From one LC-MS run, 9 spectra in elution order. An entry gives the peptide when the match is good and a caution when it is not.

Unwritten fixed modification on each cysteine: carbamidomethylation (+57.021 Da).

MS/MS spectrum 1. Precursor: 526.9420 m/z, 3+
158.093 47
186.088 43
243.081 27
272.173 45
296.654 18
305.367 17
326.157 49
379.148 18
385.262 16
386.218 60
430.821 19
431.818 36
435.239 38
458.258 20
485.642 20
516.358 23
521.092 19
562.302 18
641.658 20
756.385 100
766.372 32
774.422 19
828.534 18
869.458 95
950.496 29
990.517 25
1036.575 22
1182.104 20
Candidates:
  KIESMSEEEIQKK | very likely
Peak annotations:
mz,ion
458.258,b4
516.358,y4
774.422,y6
990.517,y8

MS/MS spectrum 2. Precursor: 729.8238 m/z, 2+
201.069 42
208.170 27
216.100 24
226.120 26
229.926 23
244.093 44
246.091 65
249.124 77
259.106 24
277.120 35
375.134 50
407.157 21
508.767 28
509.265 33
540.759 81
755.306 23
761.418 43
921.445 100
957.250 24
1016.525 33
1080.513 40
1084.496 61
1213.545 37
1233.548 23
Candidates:
  MNEYCTNNSVVK | very likely
Peak annotations:
mz,ion
246.091,b2
375.134,b3
407.157,int. NEY
761.418,y7
921.445,y8
1084.496,y9
1213.545,y10

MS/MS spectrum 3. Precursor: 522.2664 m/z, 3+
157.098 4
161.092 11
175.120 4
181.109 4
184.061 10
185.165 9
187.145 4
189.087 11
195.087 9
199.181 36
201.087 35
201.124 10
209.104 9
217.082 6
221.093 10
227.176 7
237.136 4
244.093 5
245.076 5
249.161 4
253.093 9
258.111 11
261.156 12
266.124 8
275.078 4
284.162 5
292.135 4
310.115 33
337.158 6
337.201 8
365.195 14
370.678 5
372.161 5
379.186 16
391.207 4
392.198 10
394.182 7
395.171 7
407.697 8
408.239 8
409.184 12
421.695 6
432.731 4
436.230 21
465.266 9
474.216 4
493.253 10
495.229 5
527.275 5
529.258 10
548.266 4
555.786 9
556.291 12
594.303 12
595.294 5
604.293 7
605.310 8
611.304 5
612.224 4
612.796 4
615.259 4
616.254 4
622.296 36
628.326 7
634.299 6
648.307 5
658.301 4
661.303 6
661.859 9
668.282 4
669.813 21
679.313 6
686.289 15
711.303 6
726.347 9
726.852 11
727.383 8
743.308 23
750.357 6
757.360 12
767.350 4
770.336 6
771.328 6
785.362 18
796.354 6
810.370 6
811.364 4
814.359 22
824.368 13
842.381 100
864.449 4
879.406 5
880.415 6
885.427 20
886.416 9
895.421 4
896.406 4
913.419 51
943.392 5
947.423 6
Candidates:
  IIDETEHVVHMNK | very likely
Peak annotations:
mz,ion
199.181,a2
227.176,b2
261.156,y2
392.198,y3
432.731,y7^2
529.258,y4
611.304,y5-NH3
628.326,y5
661.303,y11-NH3^2
669.813,y11^2
726.347,y12^2
726.852,y12^2 iso1
727.383,y6
864.449,y7

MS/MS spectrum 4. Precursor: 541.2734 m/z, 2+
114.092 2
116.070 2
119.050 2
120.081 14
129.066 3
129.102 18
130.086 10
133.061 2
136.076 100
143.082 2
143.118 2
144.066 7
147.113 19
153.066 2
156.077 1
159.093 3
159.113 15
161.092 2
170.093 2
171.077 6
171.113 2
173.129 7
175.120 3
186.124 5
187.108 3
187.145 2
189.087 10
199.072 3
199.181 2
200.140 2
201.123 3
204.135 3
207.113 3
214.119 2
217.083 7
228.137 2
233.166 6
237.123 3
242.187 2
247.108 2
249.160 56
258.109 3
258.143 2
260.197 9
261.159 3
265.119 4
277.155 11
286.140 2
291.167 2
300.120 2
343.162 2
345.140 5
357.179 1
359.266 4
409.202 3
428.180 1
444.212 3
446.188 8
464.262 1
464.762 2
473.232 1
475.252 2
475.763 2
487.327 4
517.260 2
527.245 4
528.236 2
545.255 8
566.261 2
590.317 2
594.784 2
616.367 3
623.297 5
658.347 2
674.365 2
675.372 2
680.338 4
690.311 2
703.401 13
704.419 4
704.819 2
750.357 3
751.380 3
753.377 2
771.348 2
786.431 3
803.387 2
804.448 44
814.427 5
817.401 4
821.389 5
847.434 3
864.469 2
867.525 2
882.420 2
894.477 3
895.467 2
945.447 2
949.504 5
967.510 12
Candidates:
  FLACAGSDIK | very likely
Peak annotations:
mz,ion
120.081,F immonium
129.102,y1-H2O
130.086,y1-NH3
147.113,y1
233.166,a2
242.187,y2-H2O
260.197,y2
261.159,b2
545.255,b5-H2O
590.317,y6
750.357,y7
803.387,y8-H2O
821.389,y8
Probable second peptide in the scan: LYTSEQVLK (2+), giving b2 277.155, y3 359.266, y4 487.327, y5 616.367, y6 703.401, y7 804.448, y8 967.510

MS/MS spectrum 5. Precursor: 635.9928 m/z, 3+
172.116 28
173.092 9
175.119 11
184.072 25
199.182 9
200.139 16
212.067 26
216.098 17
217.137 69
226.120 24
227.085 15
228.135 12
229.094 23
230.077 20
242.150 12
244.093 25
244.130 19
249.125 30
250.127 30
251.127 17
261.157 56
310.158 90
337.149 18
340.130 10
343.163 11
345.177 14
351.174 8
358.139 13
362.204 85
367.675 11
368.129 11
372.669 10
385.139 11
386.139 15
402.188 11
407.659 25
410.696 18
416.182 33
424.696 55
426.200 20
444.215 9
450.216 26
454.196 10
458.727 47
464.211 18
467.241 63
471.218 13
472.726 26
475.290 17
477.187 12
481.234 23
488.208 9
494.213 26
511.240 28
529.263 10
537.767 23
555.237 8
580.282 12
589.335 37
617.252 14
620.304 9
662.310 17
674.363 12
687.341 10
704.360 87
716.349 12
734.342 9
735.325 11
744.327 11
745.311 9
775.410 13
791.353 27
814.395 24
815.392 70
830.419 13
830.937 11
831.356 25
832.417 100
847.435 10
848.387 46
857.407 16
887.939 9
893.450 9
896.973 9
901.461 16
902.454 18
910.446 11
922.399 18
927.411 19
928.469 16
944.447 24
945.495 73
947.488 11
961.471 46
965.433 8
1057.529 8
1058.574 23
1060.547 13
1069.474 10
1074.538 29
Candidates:
  NGSPTDIYILVNDSNKR | likely
Peak annotations:
mz,ion
175.119,y1
244.130,y4-NH3^2
310.158,y5^2
814.395,y7-H2O
815.392,y7-NH3
831.356,b8-NH3
832.417,y7
848.387,b8
857.407,b16-H2O^2
887.939,y16-NH3^2
928.469,y8-NH3
944.447,b9-NH3
945.495,y8
961.471,b9
1057.529,b10-NH3
1058.574,y9
1074.538,b10

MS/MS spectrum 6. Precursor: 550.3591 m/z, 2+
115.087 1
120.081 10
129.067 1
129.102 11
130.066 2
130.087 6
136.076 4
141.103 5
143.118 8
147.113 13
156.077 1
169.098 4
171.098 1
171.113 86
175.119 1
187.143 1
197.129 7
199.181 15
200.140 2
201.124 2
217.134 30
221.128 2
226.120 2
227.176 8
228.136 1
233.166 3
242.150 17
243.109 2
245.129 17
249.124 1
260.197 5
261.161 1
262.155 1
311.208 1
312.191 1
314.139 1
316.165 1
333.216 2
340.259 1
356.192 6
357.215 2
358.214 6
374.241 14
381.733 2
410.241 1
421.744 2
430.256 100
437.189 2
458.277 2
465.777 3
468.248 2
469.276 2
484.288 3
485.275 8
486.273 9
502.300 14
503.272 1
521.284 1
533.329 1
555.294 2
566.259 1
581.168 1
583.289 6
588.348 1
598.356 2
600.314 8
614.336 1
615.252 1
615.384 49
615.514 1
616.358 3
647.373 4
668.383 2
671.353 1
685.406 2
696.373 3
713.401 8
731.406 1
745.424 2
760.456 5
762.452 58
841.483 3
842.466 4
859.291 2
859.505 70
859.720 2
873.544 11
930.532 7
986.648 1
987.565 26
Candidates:
  IILINSISVK | very likely
Peak annotations:
mz,ion
129.102,y1-H2O
130.087,y1-NH3
147.113,y1
199.181,a2
227.176,b2
333.216,y3
340.259,b3
533.329,y5
647.373,y6
760.456,y7
873.544,y8
Probable second peptide in the scan: LGAPFLQNLK (2+), giving b2 171.113, b3 242.150, y2 260.197, y3 374.241, b5 486.273, y4 502.300, y5 615.384, y6 762.452, y7 859.505, y9 987.565

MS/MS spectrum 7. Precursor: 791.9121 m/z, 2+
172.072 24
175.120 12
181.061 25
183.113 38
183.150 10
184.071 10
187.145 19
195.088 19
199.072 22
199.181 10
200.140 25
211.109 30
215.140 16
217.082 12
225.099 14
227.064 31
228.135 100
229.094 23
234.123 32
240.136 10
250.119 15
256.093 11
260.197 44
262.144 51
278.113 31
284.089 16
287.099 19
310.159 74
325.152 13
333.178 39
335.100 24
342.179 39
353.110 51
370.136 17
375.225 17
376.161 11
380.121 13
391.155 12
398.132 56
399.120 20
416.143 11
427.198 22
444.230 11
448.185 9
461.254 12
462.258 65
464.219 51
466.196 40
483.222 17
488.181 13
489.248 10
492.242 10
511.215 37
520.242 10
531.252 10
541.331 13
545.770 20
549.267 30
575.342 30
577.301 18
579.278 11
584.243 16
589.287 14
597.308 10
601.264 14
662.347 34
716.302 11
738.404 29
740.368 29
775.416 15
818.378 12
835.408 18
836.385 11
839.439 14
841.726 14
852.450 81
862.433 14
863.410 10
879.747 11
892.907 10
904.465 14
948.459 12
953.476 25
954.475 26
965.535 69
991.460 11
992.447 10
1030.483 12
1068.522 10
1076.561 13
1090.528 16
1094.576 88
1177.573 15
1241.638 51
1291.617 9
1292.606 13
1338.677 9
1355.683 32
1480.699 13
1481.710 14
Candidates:
  LNNFEINYISDIK | near certain
Peak annotations:
mz,ion
200.140,a2
211.109,b2-NH3
228.135,b2
260.197,y2
325.152,b3-NH3
342.179,b3
375.225,y3
376.161,int. NNF
461.254,a4
462.258,y4
489.248,b4
520.242,int. EINY
575.342,y5
601.264,b5-NH3
738.404,y6
852.450,y7
965.535,y8
991.460,b8-NH3
1076.561,y9-H2O
1094.576,y9
1241.638,y10
1338.677,y11-NH3
1355.683,y11

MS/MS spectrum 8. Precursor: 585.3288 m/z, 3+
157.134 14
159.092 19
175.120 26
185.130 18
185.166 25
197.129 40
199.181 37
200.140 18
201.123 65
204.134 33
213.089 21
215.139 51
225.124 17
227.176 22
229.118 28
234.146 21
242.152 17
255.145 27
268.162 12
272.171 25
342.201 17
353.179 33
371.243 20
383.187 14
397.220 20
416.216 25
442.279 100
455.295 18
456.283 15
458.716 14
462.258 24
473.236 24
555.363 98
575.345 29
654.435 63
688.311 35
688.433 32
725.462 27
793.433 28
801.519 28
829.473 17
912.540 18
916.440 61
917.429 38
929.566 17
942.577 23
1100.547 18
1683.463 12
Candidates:
  DIKEDSIDLAVIAVPR | near certain
Peak annotations:
mz,ion
157.134,int. LA-CO
175.120,y1
185.130,int. LA
197.129,int. VP
201.123,a2
229.118,b2
255.145,y2-NH3
272.171,y2
342.201,int. IDL
371.243,y3
442.279,y4
458.716,b8^2
555.363,y5
654.435,y6
688.311,b6
725.462,y7
916.440,b8
1100.547,b10

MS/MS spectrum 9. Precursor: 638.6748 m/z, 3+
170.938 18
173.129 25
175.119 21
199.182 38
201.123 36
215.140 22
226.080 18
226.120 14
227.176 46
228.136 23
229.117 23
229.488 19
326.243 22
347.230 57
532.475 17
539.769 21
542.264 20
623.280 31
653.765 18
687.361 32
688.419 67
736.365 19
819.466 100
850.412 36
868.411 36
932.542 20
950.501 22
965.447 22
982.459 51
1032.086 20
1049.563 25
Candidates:
  EVHTSSLNNLMDIISIK | very likely
Peak annotations:
mz,ion
201.123,a2
227.176,int. II
228.136,int. LN
229.117,b2
347.230,y3
539.769,b10-NH3^2
623.280,b6-H2O
688.419,y6
736.365,b7-H2O
819.466,y7
850.412,b8-H2O
868.411,b8
932.542,y8
965.447,b9-NH3
982.459,b9

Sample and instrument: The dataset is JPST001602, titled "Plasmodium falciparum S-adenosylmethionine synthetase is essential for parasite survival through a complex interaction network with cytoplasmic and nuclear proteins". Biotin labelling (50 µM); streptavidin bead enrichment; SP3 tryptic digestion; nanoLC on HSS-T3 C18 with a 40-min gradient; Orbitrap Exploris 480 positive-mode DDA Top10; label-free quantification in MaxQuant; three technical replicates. Recorded for this sample: organism: Plasmodium falciparum; strain: NF54; extract: streptavidin pull-down of biotinylated proteins; method: nanoLC-MS/MS Orbitrap Exploris 480 DDA positive mode. Proteolytic enzyme: trypsin. Which fragmentation method? HCD.